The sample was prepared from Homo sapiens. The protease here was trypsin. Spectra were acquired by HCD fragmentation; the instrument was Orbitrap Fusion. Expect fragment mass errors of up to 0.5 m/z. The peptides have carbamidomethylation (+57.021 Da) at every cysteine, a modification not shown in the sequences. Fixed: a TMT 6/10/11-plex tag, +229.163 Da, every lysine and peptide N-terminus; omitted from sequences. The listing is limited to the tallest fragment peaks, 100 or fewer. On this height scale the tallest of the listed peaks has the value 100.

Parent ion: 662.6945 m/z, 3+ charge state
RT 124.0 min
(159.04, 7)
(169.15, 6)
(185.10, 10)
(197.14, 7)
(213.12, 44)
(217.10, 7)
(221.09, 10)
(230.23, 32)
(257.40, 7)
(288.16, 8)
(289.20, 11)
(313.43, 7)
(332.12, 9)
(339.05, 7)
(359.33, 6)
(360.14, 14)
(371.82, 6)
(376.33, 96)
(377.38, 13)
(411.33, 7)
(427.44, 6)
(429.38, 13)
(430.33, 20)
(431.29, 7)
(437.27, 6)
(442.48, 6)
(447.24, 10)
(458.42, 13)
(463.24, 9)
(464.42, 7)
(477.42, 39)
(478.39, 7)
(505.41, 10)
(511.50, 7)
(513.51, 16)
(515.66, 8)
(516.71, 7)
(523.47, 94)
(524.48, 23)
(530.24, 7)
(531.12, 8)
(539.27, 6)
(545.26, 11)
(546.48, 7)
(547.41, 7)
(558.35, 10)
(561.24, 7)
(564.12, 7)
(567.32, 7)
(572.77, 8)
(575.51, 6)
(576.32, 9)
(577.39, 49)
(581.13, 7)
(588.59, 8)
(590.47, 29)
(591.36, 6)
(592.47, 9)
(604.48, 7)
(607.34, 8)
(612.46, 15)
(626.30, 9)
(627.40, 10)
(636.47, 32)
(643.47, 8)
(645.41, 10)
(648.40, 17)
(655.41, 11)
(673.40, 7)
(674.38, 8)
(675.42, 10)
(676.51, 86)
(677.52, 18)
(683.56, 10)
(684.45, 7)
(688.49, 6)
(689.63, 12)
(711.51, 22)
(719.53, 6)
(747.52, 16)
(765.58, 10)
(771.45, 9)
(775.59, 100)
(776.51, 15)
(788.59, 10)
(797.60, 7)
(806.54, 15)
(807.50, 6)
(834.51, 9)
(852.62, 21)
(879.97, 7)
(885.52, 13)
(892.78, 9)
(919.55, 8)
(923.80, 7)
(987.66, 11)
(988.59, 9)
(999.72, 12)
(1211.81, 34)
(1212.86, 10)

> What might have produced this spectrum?
AEM[+15.9949]VVPDFSELFK, probability 99%

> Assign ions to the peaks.
y1-17 at 359.33 | y1 at 376.33 | y1 isotope at 377.38 | b2 at 430.33 | b2 isotope at 431.29 | y2-18 at 505.41 | y2 at 523.47 | y2 isotope at 524.48 | b3 at 577.39 | y3 at 636.47 | b4 at 676.51 | b4 isotope at 677.52 | y4-18 or a5 at 747.52 | y4 at 765.58 | b5 at 775.59 | b5 isotope at 776.51 | y12-18^2+ or y5-18 at 834.51 | y5 at 852.62 | b7 at 987.66 | y6 at 999.72 | y8 at 1211.81 | y8 isotope at 1212.86

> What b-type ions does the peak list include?
b2, b3, b4, b5 and b7.

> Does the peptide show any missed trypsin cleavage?
It has none.